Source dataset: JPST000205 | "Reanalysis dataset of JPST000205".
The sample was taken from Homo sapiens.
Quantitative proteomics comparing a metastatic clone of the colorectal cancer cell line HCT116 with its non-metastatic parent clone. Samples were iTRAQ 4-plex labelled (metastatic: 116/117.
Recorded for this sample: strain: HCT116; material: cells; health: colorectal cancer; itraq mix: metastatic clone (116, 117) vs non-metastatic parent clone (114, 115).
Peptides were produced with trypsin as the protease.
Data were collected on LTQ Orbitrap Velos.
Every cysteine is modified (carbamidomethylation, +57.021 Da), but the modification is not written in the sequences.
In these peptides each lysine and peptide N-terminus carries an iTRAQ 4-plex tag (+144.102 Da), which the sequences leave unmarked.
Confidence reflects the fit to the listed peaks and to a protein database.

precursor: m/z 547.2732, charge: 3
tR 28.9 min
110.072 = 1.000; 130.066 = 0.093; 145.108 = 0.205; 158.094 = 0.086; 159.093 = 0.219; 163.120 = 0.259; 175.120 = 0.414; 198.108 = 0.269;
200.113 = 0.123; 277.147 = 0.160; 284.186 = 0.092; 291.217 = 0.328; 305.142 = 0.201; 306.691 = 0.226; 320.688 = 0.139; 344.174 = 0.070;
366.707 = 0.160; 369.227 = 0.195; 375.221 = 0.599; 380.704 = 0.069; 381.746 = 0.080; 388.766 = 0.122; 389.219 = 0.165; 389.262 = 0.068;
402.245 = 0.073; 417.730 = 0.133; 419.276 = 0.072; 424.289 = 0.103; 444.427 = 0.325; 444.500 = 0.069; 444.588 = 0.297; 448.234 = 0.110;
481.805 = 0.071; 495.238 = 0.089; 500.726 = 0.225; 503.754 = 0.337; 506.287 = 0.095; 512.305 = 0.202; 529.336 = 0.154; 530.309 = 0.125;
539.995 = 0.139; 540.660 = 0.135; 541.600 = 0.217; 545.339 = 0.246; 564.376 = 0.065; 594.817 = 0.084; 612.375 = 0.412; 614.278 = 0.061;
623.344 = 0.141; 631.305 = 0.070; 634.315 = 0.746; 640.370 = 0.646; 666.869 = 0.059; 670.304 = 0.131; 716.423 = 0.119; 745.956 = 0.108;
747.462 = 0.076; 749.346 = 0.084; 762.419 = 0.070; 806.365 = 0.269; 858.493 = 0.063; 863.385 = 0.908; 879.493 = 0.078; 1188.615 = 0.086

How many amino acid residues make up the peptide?
It has 13 residues.

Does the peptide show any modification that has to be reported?
No modifications to list.

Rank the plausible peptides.
RPGGQHGGDWSWR (prob. 0.99)

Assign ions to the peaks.
110.07 (immonium H), 863.39 (y7), 634.32 (y4), 640.37 (b5), 175.12 (y1), 612.38 (a5), 503.75 (b9++), 806.37 (y6), 500.73 (y8++), 159.09 (immonium W), 541.60 (prec-NH3+++), 512.31 (b4), 389.22 (b6++), 623.34 (b5-NH3), 320.69 (b5++), 417.73 (b7++), 670.30 (y12++), 448.23 (y3), 495.24 (b9-NH3++), 158.09 (y1-NH3), 749.35 (y5), 344.17 (y2-NH3), 631.31 (b11-H2O++), 380.70 (b6-NH3++)

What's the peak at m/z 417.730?
That peak, m/z 417.730, is b7++: the first 7 residues (RPGGQHG), charge 2+.

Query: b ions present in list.
b4, b5, b6, b7 and b9.

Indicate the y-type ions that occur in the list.
y1, y3, y4, y5, y6, y7, y8 and y12.